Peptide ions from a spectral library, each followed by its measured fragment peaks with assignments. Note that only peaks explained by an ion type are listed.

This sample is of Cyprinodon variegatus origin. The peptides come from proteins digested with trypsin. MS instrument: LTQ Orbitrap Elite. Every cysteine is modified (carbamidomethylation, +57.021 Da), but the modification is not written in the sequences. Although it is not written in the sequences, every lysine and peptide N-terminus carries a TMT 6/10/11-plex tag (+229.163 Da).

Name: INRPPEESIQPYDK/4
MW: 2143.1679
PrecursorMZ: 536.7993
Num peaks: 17
136.074 21 imm Y
230.170 100 cleaved tag
343.254 14 b(1)
376.276 45 y(1)
491.302 38 y(2)
567.811 20 b(8)-H2O++
596.371 9 b(3)-NH3
654.368 16 y(3)
751.417 32 y(4)
1037.589 14 a(7)
1065.592 30 b(7)
1124.624 64 a(8)
1152.622 62 b(8)
1237.711 43 a(9)
1265.714 24 b(9)
1365.775 24 a(10)
1393.764 45 b(10)
ID confidence: almost certain, 99%

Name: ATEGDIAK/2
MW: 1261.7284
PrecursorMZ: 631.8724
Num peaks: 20
230.170 100 cleaved tag
273.212 22 a(1)
301.208 25 b(1)
374.260 7 a(2)
376.276 27 y(1)
402.254 10 b(2)
447.313 25 y(2)
503.300 4 a(3)
531.297 8 b(3)
560.397 22 y(3)
588.316 4 b(4)
675.421 3 y(4)
703.345 63 b(5)
732.447 11 y(5)
788.432 5 a(6)
816.430 16 b(6)
861.480 6 y(6)
887.465 10 b(7)
962.529 10 y(7)
1262.736 72 precursor
ID confidence: almost certain, 99%

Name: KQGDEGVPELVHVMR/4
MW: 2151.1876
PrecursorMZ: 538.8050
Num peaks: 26
110.071 15 imm H
175.119 11 y(1)
199.108 7 internal-PE-CO
209.140 7 internal-VH-CO
227.103 13 internal-PE
230.170 22 cleaved tag
237.135 12 internal-VH
306.159 5 y(2)
340.186 6 internal-PEL
405.228 15 y(3)
444.271 27 b(4)++
525.258 3 y(4)-NH3
528.298 3 b(6)-H2O++
542.287 41 y(4)
641.355 14 y(5)
754.438 8 y(6)
883.487 6 y(7)
980.533 10 y(8)
988.582 12 a(5)
1016.578 29 b(5)
1045.607 16 a(6)
1073.600 100 b(6)
1144.665 61 a(7)
1172.657 48 b(7)
1370.763 7 a(9)
1398.758 21 b(9)
ID confidence: almost certain, 99%